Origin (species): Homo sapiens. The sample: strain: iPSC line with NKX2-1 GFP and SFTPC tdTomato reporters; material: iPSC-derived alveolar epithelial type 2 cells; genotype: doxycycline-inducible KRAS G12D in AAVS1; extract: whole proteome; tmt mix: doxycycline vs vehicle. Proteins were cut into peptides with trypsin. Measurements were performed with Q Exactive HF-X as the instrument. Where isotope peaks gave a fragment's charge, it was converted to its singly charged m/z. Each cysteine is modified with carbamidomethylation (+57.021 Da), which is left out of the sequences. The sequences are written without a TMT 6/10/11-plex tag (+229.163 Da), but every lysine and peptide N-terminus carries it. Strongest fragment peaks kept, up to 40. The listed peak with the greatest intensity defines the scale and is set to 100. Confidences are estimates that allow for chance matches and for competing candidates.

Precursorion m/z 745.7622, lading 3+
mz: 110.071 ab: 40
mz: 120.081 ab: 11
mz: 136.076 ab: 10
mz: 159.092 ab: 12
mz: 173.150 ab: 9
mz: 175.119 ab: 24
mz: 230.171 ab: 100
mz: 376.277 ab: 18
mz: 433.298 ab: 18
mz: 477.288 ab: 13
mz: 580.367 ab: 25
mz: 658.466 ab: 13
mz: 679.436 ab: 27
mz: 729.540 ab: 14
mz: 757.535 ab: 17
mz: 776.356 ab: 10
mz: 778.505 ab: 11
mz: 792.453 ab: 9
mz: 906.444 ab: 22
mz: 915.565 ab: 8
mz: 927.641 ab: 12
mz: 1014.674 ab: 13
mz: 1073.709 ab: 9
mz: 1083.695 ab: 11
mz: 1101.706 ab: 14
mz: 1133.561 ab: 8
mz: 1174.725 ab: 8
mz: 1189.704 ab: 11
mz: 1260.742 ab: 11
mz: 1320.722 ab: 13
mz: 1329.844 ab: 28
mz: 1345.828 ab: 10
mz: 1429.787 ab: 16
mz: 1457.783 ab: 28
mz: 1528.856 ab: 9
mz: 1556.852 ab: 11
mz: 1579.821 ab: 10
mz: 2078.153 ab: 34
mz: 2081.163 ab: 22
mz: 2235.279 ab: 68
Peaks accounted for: 376.277 [y1 +K]; 1189.704 [b9]; 1260.742 [b10 +A]; 2235.279 [prec]; 110.071 [imm(H)]; 136.076 [imm(Y)]; 230.171 [cleaved tag]
Best candidate: GLAVM[Oxidation]VPIYALHHDPK
Confidence: uncertain
Observed mass: 2234.265 Da